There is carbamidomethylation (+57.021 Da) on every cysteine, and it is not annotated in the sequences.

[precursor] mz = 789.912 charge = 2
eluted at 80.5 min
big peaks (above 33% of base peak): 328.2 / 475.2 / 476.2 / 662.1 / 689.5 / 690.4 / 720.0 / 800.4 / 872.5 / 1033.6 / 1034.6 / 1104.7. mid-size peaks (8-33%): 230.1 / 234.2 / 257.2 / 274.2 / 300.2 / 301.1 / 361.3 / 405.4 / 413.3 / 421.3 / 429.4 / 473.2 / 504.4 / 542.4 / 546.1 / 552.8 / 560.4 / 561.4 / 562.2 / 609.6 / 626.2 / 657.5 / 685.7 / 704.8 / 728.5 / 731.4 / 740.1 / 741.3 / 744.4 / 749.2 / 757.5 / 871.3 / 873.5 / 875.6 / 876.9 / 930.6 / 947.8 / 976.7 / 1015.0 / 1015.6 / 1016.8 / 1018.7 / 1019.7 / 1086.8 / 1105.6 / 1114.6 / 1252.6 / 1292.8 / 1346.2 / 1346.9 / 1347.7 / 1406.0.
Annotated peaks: {"y2": 234.2, "y5": 561.4, "y6": 689.5, "y7": 875.6, "y8": 976.7, "y9": 1033.6, "y10": 1104.7, "y10^2": 552.8, "y12^2": 662.1, "b2": 257.2, "b3": 328.2, "b4": 475.2, "b9": 1018.7, "y9-H2O": 1015.6, "b8-H2O": 872.5, "b10-NH3": 1114.6, "a3": 300.2, "b8-H2O M+1": 873.5, "b9 M+1": 1019.7, "y9 M+1": 1034.6, "y10 M+1": 1105.6}
Proposed sequence: [+42.0106]-VDAFAGTWKLVDSK (prob. 0.99)
Modified residues: acetylation on the N-terminus | Calculated mass: 1577.8090 Da | Explained intensity: 50% | Stretches of unproven order: V1-D2, L10-D12, S13-K14

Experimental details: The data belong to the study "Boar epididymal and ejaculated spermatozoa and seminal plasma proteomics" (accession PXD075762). Taxonomy: Sus scrofa domesticus. Sample details: strain: Pietrain; material: epididymal spermatozoa; health: mature fertile; fraction: gel band 18; extract: SDS extraction, SDS-PAGE in-gel tryptic digest. The digesting enzyme was trypsin. Fragment spectra were generated by CID and measured on LTQ Orbitrap Velos. Fragment tolerance: 0.5 m/z.